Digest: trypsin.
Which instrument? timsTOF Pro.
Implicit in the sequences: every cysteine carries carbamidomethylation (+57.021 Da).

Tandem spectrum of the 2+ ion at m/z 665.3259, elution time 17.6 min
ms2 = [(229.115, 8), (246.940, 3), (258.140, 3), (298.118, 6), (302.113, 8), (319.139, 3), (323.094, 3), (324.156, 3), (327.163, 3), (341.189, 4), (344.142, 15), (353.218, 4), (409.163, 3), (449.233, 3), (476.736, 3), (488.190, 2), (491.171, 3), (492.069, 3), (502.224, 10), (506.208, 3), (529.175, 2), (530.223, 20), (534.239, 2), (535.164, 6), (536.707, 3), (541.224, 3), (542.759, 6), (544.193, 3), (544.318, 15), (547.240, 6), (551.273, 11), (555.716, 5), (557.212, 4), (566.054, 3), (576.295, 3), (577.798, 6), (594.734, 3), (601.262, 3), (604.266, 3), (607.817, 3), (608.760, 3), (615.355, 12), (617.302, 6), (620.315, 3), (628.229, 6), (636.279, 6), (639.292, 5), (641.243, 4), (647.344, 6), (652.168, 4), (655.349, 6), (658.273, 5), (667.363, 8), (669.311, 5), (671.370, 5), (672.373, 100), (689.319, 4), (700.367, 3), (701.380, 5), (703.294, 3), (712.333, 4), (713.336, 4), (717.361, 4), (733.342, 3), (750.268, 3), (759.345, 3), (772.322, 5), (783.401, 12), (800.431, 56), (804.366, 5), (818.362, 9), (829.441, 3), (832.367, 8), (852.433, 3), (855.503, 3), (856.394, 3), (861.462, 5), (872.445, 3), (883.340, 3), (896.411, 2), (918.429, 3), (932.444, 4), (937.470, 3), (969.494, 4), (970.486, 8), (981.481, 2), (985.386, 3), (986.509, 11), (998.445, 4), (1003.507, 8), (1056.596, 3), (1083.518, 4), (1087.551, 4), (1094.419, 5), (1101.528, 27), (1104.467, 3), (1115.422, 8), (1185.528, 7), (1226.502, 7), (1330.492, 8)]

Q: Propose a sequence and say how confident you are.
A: DIDWQGAQQIR, confident

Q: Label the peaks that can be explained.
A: y(4) 544.318, y(5) 615.355, y(6) 672.373, y(7) 800.431, y(8) 986.509, y(9) 1101.528, y(9)^2+ 551.273, y(10)^2+ 607.817, b(2) 229.115, b(3) 344.142, b(4) 530.223, b(5) 658.273, y(6)-NH3 655.349, y(7)-NH3 783.401, y(8)-NH3 969.494, y(9)-H2O 1083.518, y(9)-NH3^2+ 542.759, b(5)-NH3 641.243, a(4) 502.224, int DW 302.113